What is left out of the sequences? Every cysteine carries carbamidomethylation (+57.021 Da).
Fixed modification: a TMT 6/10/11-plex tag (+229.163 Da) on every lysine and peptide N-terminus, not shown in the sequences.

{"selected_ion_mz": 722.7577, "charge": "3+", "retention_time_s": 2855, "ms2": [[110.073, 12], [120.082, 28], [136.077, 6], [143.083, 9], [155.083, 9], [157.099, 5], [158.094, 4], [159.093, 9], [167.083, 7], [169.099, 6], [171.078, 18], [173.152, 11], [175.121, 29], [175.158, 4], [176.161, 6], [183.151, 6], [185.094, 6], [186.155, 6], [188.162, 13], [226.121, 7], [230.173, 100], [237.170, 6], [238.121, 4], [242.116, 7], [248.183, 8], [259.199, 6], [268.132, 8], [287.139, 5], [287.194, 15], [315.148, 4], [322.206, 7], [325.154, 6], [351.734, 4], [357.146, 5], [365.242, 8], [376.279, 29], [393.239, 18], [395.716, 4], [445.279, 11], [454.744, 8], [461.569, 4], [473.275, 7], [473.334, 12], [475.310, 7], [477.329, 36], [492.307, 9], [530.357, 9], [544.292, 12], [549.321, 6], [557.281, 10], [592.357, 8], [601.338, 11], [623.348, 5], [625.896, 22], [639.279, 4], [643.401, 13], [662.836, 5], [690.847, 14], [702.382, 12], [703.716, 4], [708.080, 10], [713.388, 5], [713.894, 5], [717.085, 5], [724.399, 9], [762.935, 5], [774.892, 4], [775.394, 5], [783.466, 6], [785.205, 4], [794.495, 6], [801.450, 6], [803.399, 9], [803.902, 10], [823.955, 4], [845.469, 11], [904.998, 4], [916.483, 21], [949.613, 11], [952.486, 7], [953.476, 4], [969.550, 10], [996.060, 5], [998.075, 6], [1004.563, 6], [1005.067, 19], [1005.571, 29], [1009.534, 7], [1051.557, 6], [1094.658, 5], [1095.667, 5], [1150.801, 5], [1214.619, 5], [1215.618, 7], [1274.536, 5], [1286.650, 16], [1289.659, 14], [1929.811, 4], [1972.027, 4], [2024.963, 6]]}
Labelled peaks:
y1 +K: 376.279
y2 +T: 477.329
y3 +D: 592.357
y4 +K: 949.613
y4²⁺: 475.310
y7²⁺ +TTV: 625.896
y10²⁺ +TVD: 783.466
b1 +G: 287.194
b2 +W: 473.275
b3 +Q: 601.338
b4 +T: 702.382
b5 +V: 801.450
b6 +D: 916.483
b11²⁺: 845.469
a1: 259.199
a2: 445.279
precursor-NH3³⁺: 717.085
imm. W: 159.093
tag ion: 230.173
Proposed peptide: GWQTVDTTVKDTK (almost certain)
PTMs: only the fixed ones | Formula: C88[13C]12H163N20[15N]3O29 | Calculated mass: 2165.2301 Da | Mass error: +9.8 ppm | Matched intensity: 34% | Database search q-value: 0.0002 | Precursor neutral mass: 2165.251 Da | Stretches of unproven order: T7-V9

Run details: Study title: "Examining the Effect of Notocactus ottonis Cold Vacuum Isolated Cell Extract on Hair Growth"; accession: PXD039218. Conditions of this sample: organism: Mus musculus; material: skin; treatment: vehicle (propylene glycol, ethanol, water); time: 1 week; fraction: 4. Proteolysis: trypsin. Tandem mass spectra were obtained on Q Exactive by means of HCD fragmentation.